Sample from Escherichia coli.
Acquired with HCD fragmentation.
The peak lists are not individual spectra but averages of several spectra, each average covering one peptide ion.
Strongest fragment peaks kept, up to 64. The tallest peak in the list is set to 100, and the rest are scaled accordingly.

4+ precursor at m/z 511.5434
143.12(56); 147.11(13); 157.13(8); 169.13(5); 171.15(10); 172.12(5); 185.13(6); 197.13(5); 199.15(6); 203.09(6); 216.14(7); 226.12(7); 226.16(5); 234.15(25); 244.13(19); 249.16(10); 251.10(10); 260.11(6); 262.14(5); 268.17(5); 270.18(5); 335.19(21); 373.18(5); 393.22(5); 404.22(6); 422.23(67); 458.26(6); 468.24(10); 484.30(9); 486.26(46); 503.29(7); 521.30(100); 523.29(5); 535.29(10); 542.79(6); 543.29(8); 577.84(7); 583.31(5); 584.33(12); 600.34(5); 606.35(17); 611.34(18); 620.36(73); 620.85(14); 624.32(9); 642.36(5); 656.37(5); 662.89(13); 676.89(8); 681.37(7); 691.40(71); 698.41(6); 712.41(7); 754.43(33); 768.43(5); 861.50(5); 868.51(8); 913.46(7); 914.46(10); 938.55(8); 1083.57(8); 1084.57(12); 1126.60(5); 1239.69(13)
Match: KDELPKVMAGLGIAVVSTSK
Conf.: almost certain, 99%
Molecular formula: C90H159N23O28S; Monoisotopic mass: 2042.1446 Da; Bond coverage: 13 of 19; Residues whose order the peaks leave open: K1-D2, K6-G10, L11-G12
Assigned peaks: 147.11 = y1, 157.13 = int(IA-CO), 171.15 = int(VV-CO), 185.13 = int(IA), 199.15 = int(VV), 203.09 = int(MA), 216.14 = a2, 226.12 = b2-H2O, 226.16 = int(PK), 234.15 = y2, 244.13 = b2, 260.11 = int(MAG), 270.18 = int(AVV), 335.19 = y3, 373.18 = b3, 404.22 = y4-H2O, 422.23 = y4, 458.26 = a4, 468.24 = b4-H2O, 486.26 = b4, 503.29 = y5-H2O, 521.30 = y5, 535.29 = b10++, 583.31 = b5, 584.33 = int(PKVMAG), 611.34 = b12-H2O++, 620.36 = y6, 676.89 = b13++, 691.40 = y7, 712.41 = b14++, 1239.69 = b12